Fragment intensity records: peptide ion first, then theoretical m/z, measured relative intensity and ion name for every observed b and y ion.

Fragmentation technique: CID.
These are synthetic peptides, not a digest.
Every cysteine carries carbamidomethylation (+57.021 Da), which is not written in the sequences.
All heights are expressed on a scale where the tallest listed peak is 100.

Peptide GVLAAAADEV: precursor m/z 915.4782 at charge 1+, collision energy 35
341.218 1 b4
412.255 3 b5
483.293 9 b6
504.230 1 y5
554.330 13 b7
575.267 4 y6
646.304 3 y7
669.357 20 b8
759.388 2 y8
798.399 100 b9
858.457 3 y9

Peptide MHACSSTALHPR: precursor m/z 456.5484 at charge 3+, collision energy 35
175.119 8 y1
205.119 5 y3(2+)
261.661 6 y4(2+)
269.107 39 b2
272.172 26 y2
294.107 1 b5(2+)
297.180 6 y5(2+)
340.144 6 b3
347.703 8 y6(2+)
388.147 4 b7(2+)
391.219 3 y7(2+)
409.231 35 y3
423.665 9 b8(2+)
434.735 75 y8(2+)
480.207 1 b9(2+)
500.174 2 b4
514.751 17 y9(2+)
522.315 21 y4
548.737 12 b10(2+)
550.269 100 y10(2+)
587.206 3 b5
593.352 14 y5
597.263 5 b11(2+)
618.799 17 y11(2+)
674.238 4 b6
694.399 5 y6
775.286 4 b7
781.432 1 y7
846.323 8 b8
868.464 4 y8
959.407 5 b9

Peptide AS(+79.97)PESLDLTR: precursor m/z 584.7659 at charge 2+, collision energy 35
175.119 3 y1
239.043 13 b2
276.167 8 y2
389.251 14 y3
417.222 1 y7(2+)
465.138 5 b4
465.748 100 y8(2+)
504.278 25 y4
549.247 10 y9(2+)
552.170 4 b5
617.362 12 y5
665.254 3 b6
704.394 17 y6
780.281 4 b7
833.436 3 y7
893.365 3 b8
930.489 36 y8
994.413 2 b9

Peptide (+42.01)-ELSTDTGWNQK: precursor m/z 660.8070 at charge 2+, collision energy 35
275.171 9 y2
285.145 13 b2
316.661 1 y5(2+)
372.177 26 b3
389.214 100 y3
424.698 4 y7(2+)
473.224 9 b4
475.222 5 y8(2+)
518.738 18 y9(2+)
575.294 99 y4
588.251 9 b5
632.315 87 y5
689.299 32 b6
733.363 27 y6
746.320 22 b7
848.390 37 y7
932.400 94 b8
949.437 23 y8
1036.469 22 y9
1046.443 5 b9
1149.553 3 y10
1174.501 11 b10

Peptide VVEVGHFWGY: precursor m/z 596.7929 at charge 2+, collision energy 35
182.081 21 y1
199.144 12 b2
239.103 20 y2
328.187 10 b3
425.182 4 y3
427.255 7 b4
433.203 2 y7(2+)
477.745 3 b8(2+)
484.277 4 b5
497.725 23 y8(2+)
506.256 100 b9(2+)
547.259 5 y9(2+)
572.250 5 y4
621.336 5 b6
709.309 2 y5
766.331 20 y6
768.404 8 b7
865.399 18 y7
954.483 42 b8
994.442 48 y8
1011.505 34 b9
1093.510 2 y9

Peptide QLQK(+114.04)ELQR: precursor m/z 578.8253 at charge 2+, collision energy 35
175.119 43 y1
242.150 12 b2
303.178 79 y2
370.208 15 b3
371.198 7 b5(2+)
394.225 16 y5(2+)
416.262 76 y3
458.254 49 y6(2+)
491.769 2 b7(2+)
514.796 24 y7(2+)
545.304 100 y4
612.346 7 b4
741.389 10 b5
787.442 76 y5
854.473 16 b6
915.501 46 y6
982.532 22 b7

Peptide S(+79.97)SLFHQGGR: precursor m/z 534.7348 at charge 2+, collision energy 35
175.119 7 y1
232.140 4 y2
255.038 3 b2
277.643 14 y5(2+)
289.162 32 y3
351.178 39 y6(2+)
368.122 41 b3
390.657 4 b6(2+)
407.720 47 y7(2+)
417.220 68 y4
447.679 9 b8(2+)
451.236 60 y8(2+)
515.190 48 b4
554.279 100 y5
652.249 22 b5
701.348 85 y6
780.308 9 b6
814.432 3 y7
837.329 3 b7
894.351 4 b8

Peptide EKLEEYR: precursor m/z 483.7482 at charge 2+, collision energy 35
175.119 8 y1
250.639 3 b4(2+)
258.145 9 b2
338.182 76 y2
355.179 4 y5(2+)
371.229 26 b3
396.692 4 b6(2+)
419.227 49 y6(2+)
467.225 41 y3
500.271 8 b4
596.267 55 y4
629.314 23 b5
709.352 100 y5
792.377 4 b6